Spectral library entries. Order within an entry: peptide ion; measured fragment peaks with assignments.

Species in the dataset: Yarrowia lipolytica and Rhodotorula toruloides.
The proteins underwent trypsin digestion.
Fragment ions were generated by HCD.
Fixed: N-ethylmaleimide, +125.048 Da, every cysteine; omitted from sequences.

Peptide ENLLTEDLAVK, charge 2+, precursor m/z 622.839
129.102 2 y1-H2O
130.086 2 y1-NH3
147.112 7 y1
181.060 2
199.071 3
199.180 3
200.139 2 int NL-CO
209.056 2
212.102 3
215.138 2 int LT
216.097 2 a2
226.082 15 b2-H2O
227.065 2 b2-NH3
228.134 2 int NL
244.092 31 b2
246.181 5 y2
294.144 4
311.171 14
312.155 1
317.218 5 y3
329.181 2 a3
339.166 23 b3-H2O
340.150 2 b3-NH3
343.143 4
346.125 2 int TED
357.176 22 b3
407.228 6
424.255 3
425.239 6
430.302 5 y4
435.749 2 y8-H2O^2
442.265 2 a4
444.757 2 y8^2
452.250 4 b4-H2O
459.210 2 int LTED
462.220 1
470.260 2 b4
490.211 2
491.783 2
492.291 4 y9-H2O^2
512.234 2
530.246 4
535.287 2
545.329 7 y5
553.297 5 b5-H2O
554.283 1 b5-NH3
565.783 2
596.317 3
604.829 9
611.300 1
613.832 2 precursor-H2O^2
614.326 2 precursor-NH3^2
629.313 3
643.330 2
656.359 2 y6-H2O
674.371 21 y6
742.395 2
757.411 2 y7-H2O
775.418 100 y7
870.492 4 y8-H2O
888.501 53 y8
983.568 1 y9-H2O
1001.584 22 y9
1126.595 1
How sure: 99%

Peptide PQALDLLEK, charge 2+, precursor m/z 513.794
110.071 10
114.975 4
115.086 11
120.080 27
129.101 33 y1-H2O
129.112 9
130.064 27
130.086 14 y1-NH3
133.455 5
136.075 12
143.117 8
147.112 35 y1
170.059 35
171.112 10
175.119 15
178.323 28
185.164 30
187.106 5
198.122 11 a2
201.068 7
201.124 6
213.159 10
224.987 6
226.118 55 b2
240.134 11
243.135 7 int LE
258.143 16 y2-H2O
260.196 12
265.118 7
276.155 13 y2
297.156 18 b3
300.155 10 int ALD
313.188 7 int QAL
313.226 7
347.196 8
357.251 8
375.225 7
375.745 12
382.197 18
419.245 12
456.265 10 y8-H2O^2
496.286 13
502.324 16 y4
505.282 40 precursor-NH3^2
525.268 12 b5
603.336 22
701.391 12
730.437 20 y6
734.378 13
750.496 13
799.494 9
801.476 100 y7
808.346 8
814.482 45
821.528 42
912.505 18 y8-NH3
929.535 27 y8
How sure: 99%

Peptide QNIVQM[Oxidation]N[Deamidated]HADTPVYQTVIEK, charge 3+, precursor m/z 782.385
136.074 8 imm(Y)
147.111 7 y1
178.313 5
198.085 6
225.095 10 b2-H2O
226.080 12 b2-NH3
243.106 22 b2
258.141 7 y2-H2O
276.153 9 y2
311.169 21
338.176 7 b3-H2O
339.163 29 b3-NH3
356.190 16 b3
389.236 10 y3
410.236 6
438.232 12 b4-NH3
459.250 5
482.714 10 b8-H2O^2
538.799 13 y9^2
575.743 10 b10-H2O^2
589.343 11 y5
608.822 8
609.319 12
617.263 5
626.266 8 b11-H2O^2
694.348 6
717.413 6 y6
724.330 8 b13-H2O^2
750.368 15
750.879 11 y13^2
755.044 7
759.799 12
764.369 9
770.372 15
773.358 14
776.375 100 precursor-H2O^3
799.367 6
806.367 7
808.394 8 y14^2
870.381 7 b15-NH3^2
880.465 21 y7
881.908 24 y15^2
905.427 8
911.407 8
914.349 6
920.431 6
928.418 5
936.935 23 y16-H2O^2
937.426 38 y16-NH3^2
945.940 24 y16^2
963.476 10 y17-CH4SO^2
979.533 6 y8
986.473 9 y17-H2O^2
995.471 62 y17^2
1020.019 6 y18-CH4SO^2
1052.013 24 y18^2
1076.586 36 y9
1109.033 8 y19^2
1177.632 13 y10
1193.548 6
1217.627 13
1252.515 6 b11-NH3
1292.663 12 y11
1363.677 16
How sure: 98%